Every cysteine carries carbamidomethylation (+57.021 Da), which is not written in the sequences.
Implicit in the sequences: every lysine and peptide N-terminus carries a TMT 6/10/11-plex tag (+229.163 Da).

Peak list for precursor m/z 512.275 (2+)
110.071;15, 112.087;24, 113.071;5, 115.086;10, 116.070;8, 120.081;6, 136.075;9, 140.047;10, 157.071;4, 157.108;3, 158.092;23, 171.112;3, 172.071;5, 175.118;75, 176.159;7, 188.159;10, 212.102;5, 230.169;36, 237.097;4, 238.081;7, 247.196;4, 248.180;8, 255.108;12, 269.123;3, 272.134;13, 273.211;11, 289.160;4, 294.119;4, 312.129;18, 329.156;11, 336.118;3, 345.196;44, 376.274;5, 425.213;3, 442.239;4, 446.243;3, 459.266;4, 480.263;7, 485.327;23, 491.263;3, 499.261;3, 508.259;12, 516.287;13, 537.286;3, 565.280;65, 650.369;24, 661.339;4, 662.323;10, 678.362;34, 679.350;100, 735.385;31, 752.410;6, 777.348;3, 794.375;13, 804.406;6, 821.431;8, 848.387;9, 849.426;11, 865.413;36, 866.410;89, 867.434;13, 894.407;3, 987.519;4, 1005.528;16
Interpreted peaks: 175.118 y1; 289.160 y2; 459.266 y4; 516.287 y5; 679.350 y6; 345.196 b1; 508.259 b2; 565.280 b3; 678.362 b4; 735.385 b5; 849.426 b6; 157.108 y1-H2O; 158.092 y1-NH3; 272.134 y2-NH3; 329.156 y3-NH3; 442.239 y4-NH3; 499.261 y5-NH3; 662.323 y6-NH3; 480.263 a2; 537.286 a3; 650.369 a4; 821.431 a6; 171.112 internal GL; 172.071 internal GN; 112.087 immonium R-NH3; 136.075 immonium Y; 230.169 intact tag
Leading candidate: DYGLGNR [0.99]
PTMs: only the fixed ones
Share of listed intensity explained: 60%
Backbone bonds with an ion: 6 of 6
Protein: Clarin-3 (NEMVEDRAFT_v1g245170, A7SGP9)
Protein's organism: Nematostella vectensis
Precursor neutral mass: 1022.535 Da

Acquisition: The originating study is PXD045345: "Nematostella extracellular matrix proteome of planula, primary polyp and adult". The sample was obtained from Nematostella vectensis. Sample details: material: decellularized mesoglea (extracellular matrix). The enzyme used for digestion was trypsin. MS/MS acquired on Q Exactive.